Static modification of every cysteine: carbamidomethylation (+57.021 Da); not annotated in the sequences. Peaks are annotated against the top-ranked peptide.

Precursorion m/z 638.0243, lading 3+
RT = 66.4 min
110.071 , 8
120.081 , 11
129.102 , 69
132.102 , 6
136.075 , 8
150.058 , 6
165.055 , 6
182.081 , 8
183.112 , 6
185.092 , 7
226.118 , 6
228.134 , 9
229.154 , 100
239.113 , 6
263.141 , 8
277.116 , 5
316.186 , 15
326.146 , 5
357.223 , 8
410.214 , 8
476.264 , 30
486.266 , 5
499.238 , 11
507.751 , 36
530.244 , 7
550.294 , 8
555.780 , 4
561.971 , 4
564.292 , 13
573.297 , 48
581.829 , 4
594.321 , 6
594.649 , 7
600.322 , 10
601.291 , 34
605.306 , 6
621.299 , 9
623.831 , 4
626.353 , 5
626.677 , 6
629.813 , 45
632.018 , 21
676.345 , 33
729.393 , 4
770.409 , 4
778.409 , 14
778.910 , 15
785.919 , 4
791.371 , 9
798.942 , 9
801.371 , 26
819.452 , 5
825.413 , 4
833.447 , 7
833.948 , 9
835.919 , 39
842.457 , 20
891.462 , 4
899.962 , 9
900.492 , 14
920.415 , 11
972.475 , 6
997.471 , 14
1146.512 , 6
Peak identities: 132.102 [y1 +L], 229.154 [y2 +P], 316.186 [y3 +S], 778.910 [y13^2], 228.134 [b2 +LN], 798.942 [b13^2], 842.457 [b14^2 +S], 770.409 [y13-NH3^2], 486.266 [b8-NH3^2], 550.294 [b9-H2O^2], 833.447 [b14-H2O^2], 833.948 [b14-NH3^2], 632.018 [prec-H2O^3], 326.146 [internal THS], 110.071 [imm(H)], 120.081 [imm(F)]
Call: LNKKDLFEEKITHSPL
Chance of being right: 90%
Molecular formula: C87H142N22O26; Theoretical neutral mass: 1911.0466 Da; Share of listed intensity explained: 28%; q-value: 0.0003; Protein: Guanine nucleotide-binding protein G(i) subunit alpha-2 (GNAI2, P04899); Location: 269-284; Species: Homo sapiens; Observed mass: 1911.051 Da; Stretches of unproven order: L1-N2, K4-H13

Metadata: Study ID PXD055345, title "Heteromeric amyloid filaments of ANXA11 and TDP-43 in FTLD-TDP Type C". Sample source (organism): Homo sapiens. Conditions of this sample: material: prefrontal cortex, sarkosyl-insoluble filament extract; clinical group: FTLD-TDP type C; extract: sarkosyl-insoluble, chymotrypsin digest; fraction: 1. enzyme=chymotrypsin. For these measurements the instrument was Q Exactive Plus and fragmentation was done by HCD.